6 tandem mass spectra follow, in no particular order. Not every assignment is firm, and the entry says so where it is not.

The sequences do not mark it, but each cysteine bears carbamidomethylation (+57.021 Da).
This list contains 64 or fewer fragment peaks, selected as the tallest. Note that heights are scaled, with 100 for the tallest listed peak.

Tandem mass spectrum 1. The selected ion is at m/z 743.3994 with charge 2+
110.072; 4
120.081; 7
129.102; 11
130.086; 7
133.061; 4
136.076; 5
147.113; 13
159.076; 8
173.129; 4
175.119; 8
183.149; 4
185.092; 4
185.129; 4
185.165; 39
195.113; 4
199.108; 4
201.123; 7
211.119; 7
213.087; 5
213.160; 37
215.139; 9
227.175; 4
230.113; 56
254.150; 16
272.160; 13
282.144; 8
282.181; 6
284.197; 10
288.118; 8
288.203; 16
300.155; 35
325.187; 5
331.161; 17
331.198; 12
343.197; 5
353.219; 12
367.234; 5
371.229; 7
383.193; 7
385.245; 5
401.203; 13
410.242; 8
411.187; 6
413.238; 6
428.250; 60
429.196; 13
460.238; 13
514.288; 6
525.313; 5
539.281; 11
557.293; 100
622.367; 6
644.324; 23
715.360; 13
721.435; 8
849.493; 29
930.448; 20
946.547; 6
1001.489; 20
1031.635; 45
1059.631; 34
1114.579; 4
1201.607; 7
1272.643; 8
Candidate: VLASLASQASPPSEK via the M+1 peak (confidence 99%)
Modifications: none
Theoretical neutral mass: 1483.7882 Da
Order not shown by the fragments: V1-L2, S7-Q8, P12-E14
Assignments:
110.072; 4 (?)
120.081; 7 (?)
129.102; 11 (y1-H2O)
130.086; 7 (y1-NH3)
133.061; 4 (?)
136.076; 5 (?)
147.113; 13 (y1)
159.076; 8 (?)
173.129; 4 (?)
175.119; 8 (?)
183.149; 4 (?)
185.092; 4 (?)
185.129; 4 (?)
185.165; 39 (a2)
195.113; 4 (?)
199.108; 4 (?)
201.123; 7 (?)
211.119; 7 (?)
213.087; 5 (?)
213.160; 37 (b2)
215.139; 9 (?)
227.175; 4 (?)
230.113; 56 (?)
254.150; 16 (LAS-H2O internal)
272.160; 13 (LAS internal)
282.144; 8 (SPP internal)
282.181; 6 (?)
284.197; 10 (b3)
288.118; 8 (?)
288.203; 16 (?)
300.155; 35 (?)
325.187; 5 (?)
331.161; 17 (?)
331.198; 12 (?)
343.197; 5 (ASLA internal)
353.219; 12 (b4-H2O)
367.234; 5 (?)
371.229; 7 (b4)
383.193; 7 (?)
385.245; 5 (LASL internal)
401.203; 13 (?)
410.242; 8 (?)
411.187; 6 (PPSE internal)
413.238; 6 (?)
428.250; 60 (?)
429.196; 13 (?)
460.238; 13 (y4)
514.288; 6 (?)
525.313; 5 (?)
539.281; 11 (y5-H2O)
557.293; 100 (y5)
622.367; 6 (?)
644.324; 23 (y6)
715.360; 13 (y7)
721.435; 8 (?)
849.493; 29 (?)
930.448; 20 (y9)
946.547; 6 (?)
1001.489; 20 (y10)
1031.635; 45 (?)
1059.631; 34 (?)
1114.579; 4 (y11)
1201.607; 7 (y12)
1272.643; 8 (y13)

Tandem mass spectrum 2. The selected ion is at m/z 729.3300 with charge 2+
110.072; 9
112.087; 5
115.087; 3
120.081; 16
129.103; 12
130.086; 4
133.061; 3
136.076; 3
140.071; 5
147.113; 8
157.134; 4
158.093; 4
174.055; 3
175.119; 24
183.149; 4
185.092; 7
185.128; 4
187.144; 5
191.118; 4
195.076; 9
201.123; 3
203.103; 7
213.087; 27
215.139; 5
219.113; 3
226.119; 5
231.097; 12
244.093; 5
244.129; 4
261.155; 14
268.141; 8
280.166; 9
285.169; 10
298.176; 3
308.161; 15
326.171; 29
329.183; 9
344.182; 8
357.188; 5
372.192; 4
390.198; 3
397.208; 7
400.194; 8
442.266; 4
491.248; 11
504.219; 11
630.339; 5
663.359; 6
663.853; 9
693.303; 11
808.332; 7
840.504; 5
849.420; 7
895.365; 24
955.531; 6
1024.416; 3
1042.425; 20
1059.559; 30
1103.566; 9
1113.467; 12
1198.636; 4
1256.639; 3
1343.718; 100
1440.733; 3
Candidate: ETLAFSDSDTENK via the M+1 peak (confidence 99%)
Modifications: none
Theoretical neutral mass: 1455.6365 Da
Order not shown by the fragments: E1-T2, S8-D9
Assignments:
110.072; 9 (?)
112.087; 5 (?)
115.087; 3 (?)
120.081; 16 (imm. F)
129.103; 12 (y1-H2O)
130.086; 4 (y1-NH3)
133.061; 3 (?)
136.076; 3 (?)
140.071; 5 (?)
147.113; 8 (y1)
157.134; 4 (?)
158.093; 4 (?)
174.055; 3 (?)
175.119; 24 (?)
183.149; 4 (?)
185.092; 7 (?)
185.128; 4 (?)
187.144; 5 (?)
191.118; 4 (?)
195.076; 9 (?)
201.123; 3 (?)
203.103; 7 (a2)
213.087; 27 (b2-H2O)
215.139; 5 (?)
219.113; 3 (?)
226.119; 5 (?)
231.097; 12 (b2)
244.093; 5 (?)
244.129; 4 (y2-NH3)
261.155; 14 (y2)
268.141; 8 (?)
280.166; 9 (?)
285.169; 10 (?)
298.176; 3 (?)
308.161; 15 (?)
326.171; 29 (b3-H2O)
329.183; 9 (?)
344.182; 8 (b3)
357.188; 5 (?)
372.192; 4 (y3-H2O)
390.198; 3 (y3)
397.208; 7 (b4-H2O)
400.194; 8 (?)
442.266; 4 (?)
491.248; 11 (y4)
504.219; 11 (?)
630.339; 5 (?)
663.359; 6 (?)
663.853; 9 (?)
693.303; 11 (y6)
808.332; 7 (y7)
840.504; 5 (?)
849.420; 7 (?)
895.365; 24 (y8)
955.531; 6 (?)
1024.416; 3 (y9-H2O)
1042.425; 20 (y9)
1059.559; 30 (?)
1103.566; 9 (?)
1113.467; 12 (y10)
1198.636; 4 (?)
1256.639; 3 (?)
1343.718; 100 (?)
1440.733; 3 (?)

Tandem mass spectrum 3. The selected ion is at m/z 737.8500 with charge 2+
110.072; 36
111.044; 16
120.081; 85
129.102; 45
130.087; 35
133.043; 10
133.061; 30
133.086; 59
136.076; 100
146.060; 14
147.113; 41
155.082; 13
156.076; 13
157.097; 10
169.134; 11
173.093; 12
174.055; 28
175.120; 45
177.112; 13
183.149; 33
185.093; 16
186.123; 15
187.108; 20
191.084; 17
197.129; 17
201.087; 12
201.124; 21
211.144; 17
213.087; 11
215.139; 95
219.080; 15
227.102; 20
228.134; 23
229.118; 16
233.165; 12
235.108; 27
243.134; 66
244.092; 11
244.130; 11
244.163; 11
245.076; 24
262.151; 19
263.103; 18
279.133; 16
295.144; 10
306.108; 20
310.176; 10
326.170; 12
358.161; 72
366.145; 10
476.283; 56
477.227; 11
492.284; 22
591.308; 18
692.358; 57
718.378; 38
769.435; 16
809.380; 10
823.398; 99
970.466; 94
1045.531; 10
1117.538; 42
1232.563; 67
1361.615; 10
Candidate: LEDFFMTDTISR (confidence 99%)
Modifications: none
Theoretical neutral mass: 1473.6810 Da
Order not shown by the fragments: T9-I10
Assignments:
110.072; 36 (?)
111.044; 16 (?)
120.081; 85 (imm. F)
129.102; 45 (?)
130.087; 35 (?)
133.043; 10 (?)
133.061; 30 (?)
133.086; 59 (?)
136.076; 100 (?)
146.060; 14 (?)
147.113; 41 (?)
155.082; 13 (?)
156.076; 13 (?)
157.097; 10 (?)
169.134; 11 (?)
173.093; 12 (?)
174.055; 28 (?)
175.120; 45 (y1)
177.112; 13 (?)
183.149; 33 (?)
185.093; 16 (?)
186.123; 15 (?)
187.108; 20 (?)
191.084; 17 (?)
197.129; 17 (?)
201.087; 12 (?)
201.124; 21 (IS internal)
211.144; 17 (?)
213.087; 11 (?)
215.139; 95 (a2)
219.080; 15 (?)
227.102; 20 (?)
228.134; 23 (?)
229.118; 16 (?)
233.165; 12 (?)
235.108; 27 (DF-CO internal)
243.134; 66 (b2)
244.092; 11 (?)
244.130; 11 (?)
244.163; 11 (?)
245.076; 24 (ED internal)
262.151; 19 (y2)
263.103; 18 (DF internal)
279.133; 16 (?)
295.144; 10 (FF internal)
306.108; 20 (?)
310.176; 10 (?)
326.170; 12 (?)
358.161; 72 (b3)
366.145; 10 (?)
476.283; 56 (y4)
477.227; 11 (y8-NH3^2+)
492.284; 22 (?)
591.308; 18 (y5)
692.358; 57 (y6)
718.378; 38 (?)
769.435; 16 (?)
809.380; 10 (?)
823.398; 99 (y7)
970.466; 94 (y8)
1045.531; 10 (?)
1117.538; 42 (y9)
1232.563; 67 (y10)
1361.615; 10 (y11)

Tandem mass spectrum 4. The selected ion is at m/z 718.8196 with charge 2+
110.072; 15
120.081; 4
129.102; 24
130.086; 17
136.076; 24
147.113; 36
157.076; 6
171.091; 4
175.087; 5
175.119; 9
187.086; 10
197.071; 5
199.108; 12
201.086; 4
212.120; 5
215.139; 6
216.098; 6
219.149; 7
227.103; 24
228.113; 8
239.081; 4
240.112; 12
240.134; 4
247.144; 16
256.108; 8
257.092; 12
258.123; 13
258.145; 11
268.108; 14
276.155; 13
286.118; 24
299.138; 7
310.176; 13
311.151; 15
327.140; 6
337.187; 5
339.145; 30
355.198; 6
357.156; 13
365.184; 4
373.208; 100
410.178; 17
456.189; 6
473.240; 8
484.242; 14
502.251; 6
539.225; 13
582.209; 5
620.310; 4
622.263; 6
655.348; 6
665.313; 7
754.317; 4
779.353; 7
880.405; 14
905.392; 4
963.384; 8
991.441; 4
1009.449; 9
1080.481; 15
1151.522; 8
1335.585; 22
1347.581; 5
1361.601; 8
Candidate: [+27.9949]-AWAAETNYEPEK (confidence 80%)
Assignments:
110.072; 15 (?)
120.081; 4 (?)
129.102; 24 (y1-H2O)
130.086; 17 (y1-NH3)
136.076; 24 (imm. Y)
147.113; 36 (y1)
157.076; 6 (?)
171.091; 4 (?)
175.087; 5 (?)
175.119; 9 (?)
187.086; 10 (?)
197.071; 5 (?)
199.108; 12 (EP-CO internal)
201.086; 4 (AE internal)
212.120; 5 (?)
215.139; 6 (?)
216.098; 6 (TN internal)
219.149; 7 (?)
227.103; 24 (EP internal)
228.113; 8 (?)
239.081; 4 (?)
240.112; 12 (?)
240.134; 4 (?)
247.144; 16 (?)
256.108; 8 (?)
257.092; 12 (?)
258.123; 13 (a2)
258.145; 11 (y2-H2O)
268.108; 14 (b2-H2O)
276.155; 13 (y2)
286.118; 24 (b2)
299.138; 7 (?)
310.176; 13 (?)
311.151; 15 (?)
327.140; 6 (?)
337.187; 5 (?)
339.145; 30 (b3-H2O)
355.198; 6 (y3-H2O)
357.156; 13 (b3)
365.184; 4 (?)
373.208; 100 (y3)
410.178; 17 (b4-H2O)
456.189; 6 (?)
473.240; 8 (?)
484.242; 14 (y4-H2O)
502.251; 6 (y4)
539.225; 13 (b5-H2O)
582.209; 5 (?)
620.310; 4 (?)
622.263; 6 (?)
655.348; 6 (?)
665.313; 7 (y5)
754.317; 4 (b7-H2O)
779.353; 7 (y6)
880.405; 14 (y7)
905.392; 4 (?)
963.384; 8 (?)
991.441; 4 (y8-H2O)
1009.449; 9 (y8)
1080.481; 15 (y9)
1151.522; 8 (y10)
1335.585; 22 (?)
1347.581; 5 (?)
1361.601; 8 (?)

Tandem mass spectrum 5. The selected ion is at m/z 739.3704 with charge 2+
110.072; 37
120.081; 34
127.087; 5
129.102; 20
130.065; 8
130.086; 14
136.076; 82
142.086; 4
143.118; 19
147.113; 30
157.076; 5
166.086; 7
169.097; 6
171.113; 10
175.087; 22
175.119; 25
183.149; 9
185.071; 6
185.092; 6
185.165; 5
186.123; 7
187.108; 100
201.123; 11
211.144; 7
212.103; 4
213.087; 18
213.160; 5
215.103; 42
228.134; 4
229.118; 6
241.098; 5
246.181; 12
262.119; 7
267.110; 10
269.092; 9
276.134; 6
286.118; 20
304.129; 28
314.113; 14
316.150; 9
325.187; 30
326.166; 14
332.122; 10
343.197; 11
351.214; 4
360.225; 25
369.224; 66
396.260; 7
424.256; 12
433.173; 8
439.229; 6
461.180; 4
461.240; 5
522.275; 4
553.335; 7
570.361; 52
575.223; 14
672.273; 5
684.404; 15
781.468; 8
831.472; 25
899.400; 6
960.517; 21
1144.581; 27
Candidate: DVTW[+15.9949]EFNPLNVK (confidence 90%)
Modifications: oxidation on W4
Theoretical neutral mass: 1476.7249 Da
Order not shown by the fragments: D1-V2, P8-L9
Assignments:
110.072; 37 (?)
120.081; 34 (imm. F)
127.087; 5 (?)
129.102; 20 (y1-H2O)
130.065; 8 (?)
130.086; 14 (y1-NH3)
136.076; 82 (?)
142.086; 4 (?)
143.118; 19 (?)
147.113; 30 (y1)
157.076; 5 (?)
166.086; 7 (?)
169.097; 6 (?)
171.113; 10 (?)
175.087; 22 (?)
175.119; 25 (?)
183.149; 9 (?)
185.071; 6 (?)
185.092; 6 (?)
185.165; 5 (?)
186.123; 7 (?)
187.108; 100 (a2)
201.123; 11 (?)
211.144; 7 (?)
212.103; 4 (?)
213.087; 18 (?)
213.160; 5 (?)
215.103; 42 (b2)
228.134; 4 (?)
229.118; 6 (?)
241.098; 5 (?)
246.181; 12 (y2)
262.119; 7 (?)
267.110; 10 (?)
269.092; 9 (?)
276.134; 6 (?)
286.118; 20 (?)
304.129; 28 (?)
314.113; 14 (?)
316.150; 9 (b3)
325.187; 30 (NPL internal)
326.166; 14 (?)
332.122; 10 (?)
343.197; 11 (y3-NH3)
351.214; 4 (?)
360.225; 25 (y3)
369.224; 66 (?)
396.260; 7 (?)
424.256; 12 (PLNV internal)
433.173; 8 (TW[+15.9949]E internal)
439.229; 6 (NPLN internal)
461.180; 4 (?)
461.240; 5 (?)
522.275; 4 (?)
553.335; 7 (y5-NH3)
570.361; 52 (y5)
575.223; 14 (?)
672.273; 5 (?)
684.404; 15 (y6)
781.468; 8 (?)
831.472; 25 (y7)
899.400; 6 (?)
960.517; 21 (y8)
1144.581; 27 (y9-H2O)

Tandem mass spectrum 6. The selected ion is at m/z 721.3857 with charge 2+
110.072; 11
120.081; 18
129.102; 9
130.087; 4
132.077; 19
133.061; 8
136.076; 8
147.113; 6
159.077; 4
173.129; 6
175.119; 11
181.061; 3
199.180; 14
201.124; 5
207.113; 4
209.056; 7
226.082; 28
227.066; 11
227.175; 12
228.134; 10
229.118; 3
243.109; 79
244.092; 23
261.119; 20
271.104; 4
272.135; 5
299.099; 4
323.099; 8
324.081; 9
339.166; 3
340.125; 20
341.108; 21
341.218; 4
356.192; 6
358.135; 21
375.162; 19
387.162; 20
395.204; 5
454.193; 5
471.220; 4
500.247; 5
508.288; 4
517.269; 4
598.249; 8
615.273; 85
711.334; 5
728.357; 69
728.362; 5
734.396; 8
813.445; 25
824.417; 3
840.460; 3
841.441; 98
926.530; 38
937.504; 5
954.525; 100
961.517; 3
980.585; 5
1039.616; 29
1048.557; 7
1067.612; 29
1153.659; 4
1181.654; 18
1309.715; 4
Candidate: RDDIDIILINQN (confidence 99%)
Modifications: none
Theoretical neutral mass: 1440.7573 Da
Order not shown by the fragments: R1-D2
Assignments:
110.072; 11 (?)
120.081; 18 (?)
129.102; 9 (?)
130.087; 4 (?)
132.077; 19 (?)
133.061; 8 (y1)
136.076; 8 (?)
147.113; 6 (?)
159.077; 4 (?)
173.129; 6 (?)
175.119; 11 (?)
181.061; 3 (?)
199.180; 14 (II-CO internal)
201.124; 5 (DI-CO internal)
207.113; 4 (?)
209.056; 7 (?)
226.082; 28 (?)
227.066; 11 (?)
227.175; 12 (II internal)
228.134; 10 (IN internal)
229.118; 3 (DI internal)
243.109; 79 (y2-H2O)
244.092; 23 (y2-NH3)
261.119; 20 (y2)
271.104; 4 (?)
272.135; 5 (b2)
299.099; 4 (?)
323.099; 8 (?)
324.081; 9 (?)
339.166; 3 (?)
340.125; 20 (?)
341.108; 21 (?)
341.218; 4 (LIN internal)
356.192; 6 (INQ internal)
358.135; 21 (y3-NH3)
375.162; 19 (y3)
387.162; 20 (b3)
395.204; 5 (?)
454.193; 5 (?)
471.220; 4 (y4-NH3)
500.247; 5 (b4)
508.288; 4 (?)
517.269; 4 (?)
598.249; 8 (b5-NH3)
615.273; 85 (b5)
711.334; 5 (b6-NH3)
728.357; 69 (b6)
728.362; 5 (?)
734.396; 8 (?)
813.445; 25 (a7)
824.417; 3 (b7-NH3)
840.460; 3 (?)
841.441; 98 (b7)
926.530; 38 (a8)
937.504; 5 (b8-NH3)
954.525; 100 (b8)
961.517; 3 (?)
980.585; 5 (?)
1039.616; 29 (a9)
1048.557; 7 (?)
1067.612; 29 (b9)
1153.659; 4 (a10)
1181.654; 18 (b10)
1309.715; 4 (b11)

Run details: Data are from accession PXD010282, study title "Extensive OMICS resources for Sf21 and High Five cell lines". Organisms in this study: Spodoptera frugiperda and Trichoplusia ni. Digestion of the proteins employed trypsin. Where isotope peaks gave a fragment's charge, it was converted to its singly charged m/z.